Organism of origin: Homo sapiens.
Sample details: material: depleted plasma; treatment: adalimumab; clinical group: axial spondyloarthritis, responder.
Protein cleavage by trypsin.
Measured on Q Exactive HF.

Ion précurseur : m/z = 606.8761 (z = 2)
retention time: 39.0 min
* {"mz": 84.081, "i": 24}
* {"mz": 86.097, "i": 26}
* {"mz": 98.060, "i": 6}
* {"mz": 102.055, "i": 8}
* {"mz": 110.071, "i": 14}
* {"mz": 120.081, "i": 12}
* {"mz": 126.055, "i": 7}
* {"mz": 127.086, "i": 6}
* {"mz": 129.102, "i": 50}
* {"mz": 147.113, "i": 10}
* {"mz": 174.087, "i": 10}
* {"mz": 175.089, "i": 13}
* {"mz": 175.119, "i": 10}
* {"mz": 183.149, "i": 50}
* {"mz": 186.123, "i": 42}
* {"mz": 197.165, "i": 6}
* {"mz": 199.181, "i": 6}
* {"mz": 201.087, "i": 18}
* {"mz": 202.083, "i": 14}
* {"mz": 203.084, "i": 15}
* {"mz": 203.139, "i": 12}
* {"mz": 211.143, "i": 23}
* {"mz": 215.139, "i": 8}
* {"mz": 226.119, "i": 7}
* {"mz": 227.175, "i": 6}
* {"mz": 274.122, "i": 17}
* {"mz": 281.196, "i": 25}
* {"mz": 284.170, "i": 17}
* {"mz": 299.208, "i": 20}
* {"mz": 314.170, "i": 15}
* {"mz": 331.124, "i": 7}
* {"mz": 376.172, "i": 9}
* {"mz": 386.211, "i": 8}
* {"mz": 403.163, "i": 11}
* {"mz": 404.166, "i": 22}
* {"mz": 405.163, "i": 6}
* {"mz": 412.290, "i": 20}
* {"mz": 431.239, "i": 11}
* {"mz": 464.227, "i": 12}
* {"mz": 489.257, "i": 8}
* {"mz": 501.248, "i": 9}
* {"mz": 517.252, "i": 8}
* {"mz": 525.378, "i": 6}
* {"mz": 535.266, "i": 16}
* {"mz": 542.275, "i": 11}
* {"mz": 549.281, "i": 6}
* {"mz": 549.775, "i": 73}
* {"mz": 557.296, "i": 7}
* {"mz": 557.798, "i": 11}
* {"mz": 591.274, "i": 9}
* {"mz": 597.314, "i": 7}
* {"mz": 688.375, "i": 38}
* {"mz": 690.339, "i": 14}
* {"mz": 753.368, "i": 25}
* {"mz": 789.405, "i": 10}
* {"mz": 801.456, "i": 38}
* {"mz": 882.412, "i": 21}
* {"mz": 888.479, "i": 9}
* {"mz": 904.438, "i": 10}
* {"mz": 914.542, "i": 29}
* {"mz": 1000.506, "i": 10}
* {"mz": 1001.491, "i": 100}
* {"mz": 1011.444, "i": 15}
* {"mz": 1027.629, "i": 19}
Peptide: GKLLIGTVFHK
ID confidence: 80%
Not ruled out: GKILIGTVFHK 15%
The I/L forms fit the peaks equally well.
Assignments under the best match: 147.113 = y1; 284.170 = y2; 431.239 = y3; 688.375 = y6; 801.456 = y7; 914.542 = y8; 1027.629 = y9; 186.123 = b2; 299.208 = b3; 412.290 = b4; 525.378 = b5; 129.102 = y1-H2O; 281.196 = b3-H2O; 84.081 = K-NH3 immonium; 86.097 = L/I immonium; 110.071 = H immonium; 120.081 = F immonium